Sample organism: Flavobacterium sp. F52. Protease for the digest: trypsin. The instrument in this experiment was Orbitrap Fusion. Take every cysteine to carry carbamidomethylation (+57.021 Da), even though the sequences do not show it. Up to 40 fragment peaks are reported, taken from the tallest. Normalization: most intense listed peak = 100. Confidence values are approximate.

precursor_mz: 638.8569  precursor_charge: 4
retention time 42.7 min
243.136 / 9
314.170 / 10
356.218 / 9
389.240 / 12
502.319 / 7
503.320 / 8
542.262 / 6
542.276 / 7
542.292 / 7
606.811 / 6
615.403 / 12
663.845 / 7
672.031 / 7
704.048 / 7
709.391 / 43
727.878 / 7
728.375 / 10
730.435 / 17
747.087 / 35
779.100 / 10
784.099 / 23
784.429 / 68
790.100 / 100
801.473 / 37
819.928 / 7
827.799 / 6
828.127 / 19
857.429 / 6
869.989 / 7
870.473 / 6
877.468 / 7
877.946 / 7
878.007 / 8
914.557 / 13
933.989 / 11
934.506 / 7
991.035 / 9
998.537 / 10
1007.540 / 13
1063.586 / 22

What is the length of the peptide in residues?
The peptide is 22 residues long.

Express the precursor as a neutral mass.
2551.398 Da, the result of (m/z minus 1.00728) times 4.

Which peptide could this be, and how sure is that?
1) AIEILEENKDKLNQLADILIEK [0.99]

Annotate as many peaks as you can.
y3 at 389.240; y4 at 502.319; y5 at 615.403; y6 at 730.435; y7 at 801.473; y8 at 914.557; y15++ at 878.007; y18++ at 1063.586; y18+++ at 709.391; y19+++ at 747.087; y20+++ at 790.100; y21+++ at 827.799; b3 at 314.170; b14++ at 819.928; y17-NH3++ at 998.537; internal-IEI at 356.218